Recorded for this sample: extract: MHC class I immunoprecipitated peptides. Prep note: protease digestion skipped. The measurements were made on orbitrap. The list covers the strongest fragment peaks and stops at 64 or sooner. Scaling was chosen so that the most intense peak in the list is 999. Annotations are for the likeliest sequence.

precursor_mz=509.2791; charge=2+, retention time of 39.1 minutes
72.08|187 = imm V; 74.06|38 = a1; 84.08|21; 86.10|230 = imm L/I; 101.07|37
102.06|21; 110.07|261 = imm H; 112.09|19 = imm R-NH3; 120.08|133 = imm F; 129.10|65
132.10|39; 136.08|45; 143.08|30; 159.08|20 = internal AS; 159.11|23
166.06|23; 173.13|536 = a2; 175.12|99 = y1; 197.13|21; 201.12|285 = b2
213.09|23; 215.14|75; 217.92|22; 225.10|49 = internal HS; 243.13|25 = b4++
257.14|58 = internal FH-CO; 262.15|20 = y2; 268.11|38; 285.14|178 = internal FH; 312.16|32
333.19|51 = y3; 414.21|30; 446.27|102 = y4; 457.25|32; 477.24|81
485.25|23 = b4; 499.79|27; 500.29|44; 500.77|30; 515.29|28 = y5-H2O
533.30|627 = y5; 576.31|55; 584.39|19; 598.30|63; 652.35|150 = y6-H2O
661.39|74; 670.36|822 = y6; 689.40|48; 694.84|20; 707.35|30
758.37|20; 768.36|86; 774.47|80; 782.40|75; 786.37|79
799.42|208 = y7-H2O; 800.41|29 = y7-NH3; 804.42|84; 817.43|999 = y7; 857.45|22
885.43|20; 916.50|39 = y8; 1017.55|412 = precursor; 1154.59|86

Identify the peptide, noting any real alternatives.
TVFHSLASR
Estimated probability: 99%

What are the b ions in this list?
b2 and b4.

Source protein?
Fatty acid synthase (FASN, P49327), residues 2255 to 2263.